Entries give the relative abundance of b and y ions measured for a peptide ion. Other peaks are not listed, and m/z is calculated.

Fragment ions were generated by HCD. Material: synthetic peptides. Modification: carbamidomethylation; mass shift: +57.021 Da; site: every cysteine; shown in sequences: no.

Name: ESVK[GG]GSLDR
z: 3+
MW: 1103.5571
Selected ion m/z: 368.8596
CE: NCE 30
mz 547.283, int 100, ann y5
mz 175.119, int 40, ann y1
mz 403.230, int 39, ann y3
mz 290.146, int 36, ann y2
mz 490.262, int 27, ann y4
mz 395.214, int 11, ann y6(2+)
mz 789.421, int 5, ann y6
mz 217.082, int 4, ann b2
mz 245.635, int 3, ann y4(2+)
mz 202.119, int 2, ann y3(2+)
mz 444.749, int 2, ann y7(2+)

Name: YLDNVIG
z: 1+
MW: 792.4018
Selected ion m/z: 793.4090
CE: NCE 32
mz 605.293, int 100, ann b5
mz 506.225, int 71, ann b4
mz 277.155, int 61, ann b2
mz 392.182, int 54, ann b3
mz 189.123, int 5, ann y2
mz 718.377, int 5, ann b6

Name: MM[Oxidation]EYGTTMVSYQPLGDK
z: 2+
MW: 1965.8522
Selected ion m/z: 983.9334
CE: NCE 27
mz 529.298, int 100, ann y5
mz 907.452, int 69, ann y8
mz 1396.678, int 42, ann y13
mz 1238.609, int 40, ann y11
mz 1006.520, int 36, ann y9
mz 408.126, int 34, ann b3
mz 279.083, int 30, ann b2
mz 1137.561, int 29, ann y10
mz 1559.741, int 25, ann y14
mz 1339.656, int 17, ann y12
mz 657.357, int 16, ann y6
mz 319.161, int 14, ann y3
mz 571.189, int 14, ann b4
mz 820.420, int 14, ann y7
mz 1688.784, int 14, ann y15
mz 1060.415, int 13, ann b9
mz 729.258, int 5, ann b6
mz 830.306, int 5, ann b7
mz 628.211, int 4, ann b5
mz 918.413, int 4, ann y16(2+)
mz 961.346, int 4, ann b8
mz 1438.569, int 4, ann b12